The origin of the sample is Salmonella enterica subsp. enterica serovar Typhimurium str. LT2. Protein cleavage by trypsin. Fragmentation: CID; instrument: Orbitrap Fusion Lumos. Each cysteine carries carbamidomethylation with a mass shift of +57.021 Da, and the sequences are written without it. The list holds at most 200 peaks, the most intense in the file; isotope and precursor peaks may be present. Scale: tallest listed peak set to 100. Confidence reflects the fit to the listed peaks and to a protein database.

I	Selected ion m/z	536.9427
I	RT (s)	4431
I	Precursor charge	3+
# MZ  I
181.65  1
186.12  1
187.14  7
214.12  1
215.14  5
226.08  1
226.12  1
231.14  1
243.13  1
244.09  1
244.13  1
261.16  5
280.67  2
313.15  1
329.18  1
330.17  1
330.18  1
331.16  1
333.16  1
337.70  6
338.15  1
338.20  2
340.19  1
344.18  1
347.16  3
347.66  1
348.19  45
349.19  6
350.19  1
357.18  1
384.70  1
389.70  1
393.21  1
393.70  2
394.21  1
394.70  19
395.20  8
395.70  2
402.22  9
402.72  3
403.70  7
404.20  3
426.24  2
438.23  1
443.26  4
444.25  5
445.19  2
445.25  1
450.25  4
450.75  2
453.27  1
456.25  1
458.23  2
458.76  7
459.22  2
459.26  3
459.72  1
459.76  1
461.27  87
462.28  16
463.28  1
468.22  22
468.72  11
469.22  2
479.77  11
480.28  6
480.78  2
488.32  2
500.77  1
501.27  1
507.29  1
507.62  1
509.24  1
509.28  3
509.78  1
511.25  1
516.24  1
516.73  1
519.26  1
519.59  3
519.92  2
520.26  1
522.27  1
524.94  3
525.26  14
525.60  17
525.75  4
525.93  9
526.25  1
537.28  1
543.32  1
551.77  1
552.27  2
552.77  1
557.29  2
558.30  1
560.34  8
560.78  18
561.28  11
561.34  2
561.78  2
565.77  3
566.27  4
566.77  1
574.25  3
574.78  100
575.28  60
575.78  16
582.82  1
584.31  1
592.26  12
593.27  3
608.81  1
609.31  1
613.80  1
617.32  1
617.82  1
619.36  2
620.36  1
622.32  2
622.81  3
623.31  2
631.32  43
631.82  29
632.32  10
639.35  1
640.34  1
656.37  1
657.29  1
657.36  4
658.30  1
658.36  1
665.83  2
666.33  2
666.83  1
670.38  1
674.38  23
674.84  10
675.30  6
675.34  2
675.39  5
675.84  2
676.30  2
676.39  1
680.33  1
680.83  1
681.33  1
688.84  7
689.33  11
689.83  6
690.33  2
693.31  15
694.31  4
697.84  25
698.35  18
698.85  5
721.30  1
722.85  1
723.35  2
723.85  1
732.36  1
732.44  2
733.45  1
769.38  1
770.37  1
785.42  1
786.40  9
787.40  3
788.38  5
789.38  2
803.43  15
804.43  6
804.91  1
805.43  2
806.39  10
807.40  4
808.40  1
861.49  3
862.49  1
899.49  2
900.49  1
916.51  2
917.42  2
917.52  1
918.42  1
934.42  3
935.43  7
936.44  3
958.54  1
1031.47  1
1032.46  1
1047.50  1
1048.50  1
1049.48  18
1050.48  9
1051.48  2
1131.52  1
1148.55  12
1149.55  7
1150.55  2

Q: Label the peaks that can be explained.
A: 261.16: y2 +NK; 348.19: y3 +S; 461.27: y4 +L; 231.14: y4++; 560.34: y5 +V; 280.67: y5++; 674.38: y6 +N; 337.70: y6++; 803.43: y7 +E; 402.22: y7++; 916.51: y8 +L; 458.76: y8++; 509.28: y9++ +T; 582.82: y10++ +F; 640.34: y11++ +D; 697.84: y12++ +D; 215.14: b2 +TL; 330.17: b3 +D; 445.19: b4 +D; 592.26: b5 +F; 693.31: b6 +T; 806.39: b7 +L; 935.43: b8 +E; 1049.48: b9 +N; 1148.55: b10 +V; 244.13: y2-NH3; 330.18: y3-H2O; 331.16: y3-NH3; 443.26: y4-H2O; 444.25: y4-NH3; 543.32: y5-NH3; 656.37: y6-H2O; 657.36: y6-NH3; 329.18: y6-NH3++; 785.42: y7-H2O; 786.40: y7-NH3; 393.21: y7-H2O++; 393.70: y7-NH3++; 899.49: y8-NH3; 450.25: y8-NH3++; 500.77: y9-NH3++; 631.32: y11-H2O++; 688.84: y12-H2O++; 689.33: y12-NH3++; 574.25: b5-H2O; 675.30: b6-H2O; 788.38: b7-H2O; 917.42: b8-H2O; 1031.47: b9-H2O; 1032.46: b9-NH3; 1131.52: b10-NH3; 187.14: a2; 804.91: precursor++; 186.12: int NV-CO; 214.12: int NV; 226.08: int EN-H2O; 243.13: int LE; 244.09: int EN; 344.18: int TLE; 357.18: int LEN; 456.25: int LENV; 458.23: int TLEN; 338.20: y6++ M+1; 349.19: y3 M+1; 350.19: y3 M+2; 394.21: y7-NH3++ M+1; 402.72: y7++ M+1; 445.25: y4-NH3 M+1; 450.75: y8-NH3++ M+1; 459.26: y8++ M+1; 459.76: y8++ M+2; 462.28: y4 M+1; 463.28: y4 M+2; 501.27: y9-NH3++ M+1; 509.78: y9++ M+1; 561.34: y5 M+1; 593.27: b5 M+1; 631.82: y11-H2O++ M+1; 632.32: y11-H2O++ M+2; 658.36: y6-NH3 M+1; 689.83: y12-NH3++ M+1; 690.33: y12-NH3++ M+2; 694.31: b6 M+1; 698.35: y12++ M+1; 698.85: y12++ M+2; 787.40: y7-NH3 M+1; 789.38: b7-H2O M+1; 804.43: y7 M+1; 805.43: y7 M+2; 807.40: b7 M+1; 808.40: b7 M+2; 900.49: y8-NH3 M+1; 917.52: y8 M+1; 918.42: b8-H2O M+1; 936.44: b8 M+1; 1050.48: b9 M+1; 1051.48: b9 M+2; 1149.55: b10 M+1; 1150.55: b10 M+2

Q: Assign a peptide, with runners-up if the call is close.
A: TLDDFTLENVLSNK
Est. probability: 99%